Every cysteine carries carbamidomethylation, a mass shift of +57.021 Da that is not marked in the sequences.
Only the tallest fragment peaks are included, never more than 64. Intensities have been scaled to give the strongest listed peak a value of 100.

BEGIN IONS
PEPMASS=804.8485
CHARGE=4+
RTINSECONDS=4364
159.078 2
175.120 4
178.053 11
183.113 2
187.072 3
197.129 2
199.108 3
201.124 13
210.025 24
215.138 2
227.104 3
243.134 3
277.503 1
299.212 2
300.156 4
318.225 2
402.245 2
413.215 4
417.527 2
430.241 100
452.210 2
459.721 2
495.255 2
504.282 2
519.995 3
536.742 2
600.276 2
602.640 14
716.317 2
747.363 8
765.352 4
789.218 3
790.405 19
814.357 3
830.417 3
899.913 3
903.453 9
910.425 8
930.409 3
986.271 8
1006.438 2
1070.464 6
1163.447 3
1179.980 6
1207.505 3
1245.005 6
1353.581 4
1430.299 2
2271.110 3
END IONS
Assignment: ADLESNFCRNPDGDSKGPWCYTTDPGTR
Estimated confidence: good, 90%
Calculated monoisotopic mass: 3215.3673 Da
Mass error: -0.7 ppm
Explained intensity: 47%
Backbone bonds with an ion: 9 of 27
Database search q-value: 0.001
Species: Salmo salar
Observed mass: 3215.365 Da
Order not fixed by the main ion series: A1-D2, E4-N10, P11-G17, P18-W19, T22-D24, P25-T27
Matched peaks:
- 175.120: y1
- 430.241: y4
- 747.363: y7
- 910.425: y8
- 1070.464: y9
- 1353.581: y11
- 187.072: b2
- 300.156: b3
- 1207.505: b10
- 716.317: b19(3+)
- 413.215: y4-NH3
- 159.078: a2
- 215.138: internal-LE-CO
- 243.134: internal-LE

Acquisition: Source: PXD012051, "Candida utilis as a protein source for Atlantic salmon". The sample was sourced from Salmo salar. Sample conditions: material: blood plasma. Digestion enzyme: trypsin. Mass spectrometer used: Q Exactive.